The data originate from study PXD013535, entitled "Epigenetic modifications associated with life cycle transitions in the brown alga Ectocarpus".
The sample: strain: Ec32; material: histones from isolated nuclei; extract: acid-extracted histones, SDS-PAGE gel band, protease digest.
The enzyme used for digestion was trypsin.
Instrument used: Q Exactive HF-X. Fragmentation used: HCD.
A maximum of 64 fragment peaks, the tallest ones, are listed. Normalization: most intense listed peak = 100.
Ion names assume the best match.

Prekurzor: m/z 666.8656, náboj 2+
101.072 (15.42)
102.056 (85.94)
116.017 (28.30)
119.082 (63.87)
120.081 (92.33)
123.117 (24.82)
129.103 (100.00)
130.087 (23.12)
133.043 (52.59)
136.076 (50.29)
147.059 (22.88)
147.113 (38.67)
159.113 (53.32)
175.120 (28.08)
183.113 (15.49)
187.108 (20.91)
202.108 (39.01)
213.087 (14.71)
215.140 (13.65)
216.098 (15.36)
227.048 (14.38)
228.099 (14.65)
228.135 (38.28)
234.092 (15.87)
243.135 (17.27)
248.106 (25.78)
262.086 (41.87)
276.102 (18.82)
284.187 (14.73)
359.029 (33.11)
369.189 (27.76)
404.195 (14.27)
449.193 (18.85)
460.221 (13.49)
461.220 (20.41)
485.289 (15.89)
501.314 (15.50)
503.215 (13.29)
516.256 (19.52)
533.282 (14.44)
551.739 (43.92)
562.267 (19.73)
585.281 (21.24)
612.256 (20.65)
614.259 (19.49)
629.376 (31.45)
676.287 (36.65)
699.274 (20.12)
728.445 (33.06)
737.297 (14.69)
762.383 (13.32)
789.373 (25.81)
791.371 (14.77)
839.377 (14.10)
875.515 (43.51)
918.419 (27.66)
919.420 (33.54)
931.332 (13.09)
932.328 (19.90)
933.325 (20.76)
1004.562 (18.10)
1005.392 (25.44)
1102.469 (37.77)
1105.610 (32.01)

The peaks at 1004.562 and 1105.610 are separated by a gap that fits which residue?
gap=101.048; residue=threonine (T); residue mass=101.048

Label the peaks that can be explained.
* 101.072 = imm(Q)
* 102.056 = imm(E)
* 120.081 = imm(F)
* 175.120 = y1+
* 228.135 = b2+
* 501.314 = y4+
* 629.376 = y5+
* 728.445 = y6+
* 875.515 = y7+
* 1004.562 = y8+
* 1105.610 = y9+

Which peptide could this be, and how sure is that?
INTEFVQVLNR (prob. 0.99)

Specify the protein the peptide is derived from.
diaminopimelate epimerase (Esi_0391_0022, D7G034), residues 199 to 209.

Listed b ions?
b2.